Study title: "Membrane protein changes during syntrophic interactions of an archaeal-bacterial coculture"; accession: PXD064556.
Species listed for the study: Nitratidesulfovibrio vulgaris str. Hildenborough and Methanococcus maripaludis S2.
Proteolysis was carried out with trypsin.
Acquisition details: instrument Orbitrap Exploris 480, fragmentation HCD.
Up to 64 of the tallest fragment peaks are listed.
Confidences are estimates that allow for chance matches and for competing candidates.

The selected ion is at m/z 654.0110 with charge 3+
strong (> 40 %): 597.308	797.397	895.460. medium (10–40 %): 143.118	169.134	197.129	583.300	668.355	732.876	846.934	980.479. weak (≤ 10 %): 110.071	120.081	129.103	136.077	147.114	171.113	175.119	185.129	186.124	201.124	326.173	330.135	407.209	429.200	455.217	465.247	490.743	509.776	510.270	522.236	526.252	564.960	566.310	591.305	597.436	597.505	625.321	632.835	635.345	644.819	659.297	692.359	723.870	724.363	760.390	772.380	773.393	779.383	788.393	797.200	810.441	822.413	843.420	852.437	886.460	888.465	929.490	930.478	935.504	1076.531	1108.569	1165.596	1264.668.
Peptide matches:
1. AVPVEEAVGKHALHDMTR, 0.99
Formula: C84H138N26O26S; Precursor mass error: +5.9 ppm; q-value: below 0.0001; Source protein: Tungsten formylmethanofuran dehydrogenase family protein/molybdopterin binding protein (DVU_0175, Q72FN8); Position in protein: 203-220; Protein's organism: Nitratidesulfovibrio vulgaris; Observed mass: 1959.011 Da; Order taken from the database: A1-V2, M16-T17
Peak labels: 110.071 (immonium H) | 143.118 (a2) | 169.134 (int VP-28) | 171.113 (b2) | 175.119 (y1) | 185.129 (int AL) | 186.124 (int GK) | 197.129 (int VP) | 326.173 (int PVE) | 407.209 (y3) | 429.200 (int VEEA) | 455.217 (int PVEE) | 490.743 (y8^2) | 522.236 (y4) | 526.252 (int PVEEA) | 564.960 (y15^3) | 583.300 (y10^2) | 597.308 (y16^3) | 625.321 (b6) | 632.835 (y11^2) | 659.297 (y5) | 668.355 (y12^2) | 723.870 (y13-18^2) | 724.363 (y13-17^2) | 732.876 (y13^2) | 772.380 (y6) | 788.393 (y14-18^2) | 797.397 (y14^2) | 843.420 (y7) | 846.934 (y15^2) | 886.460 (y16-18^2) | 895.460 (y16^2) | 980.479 (y8) | 1108.569 (y9) | 1165.596 (y10) | 1264.668 (y11)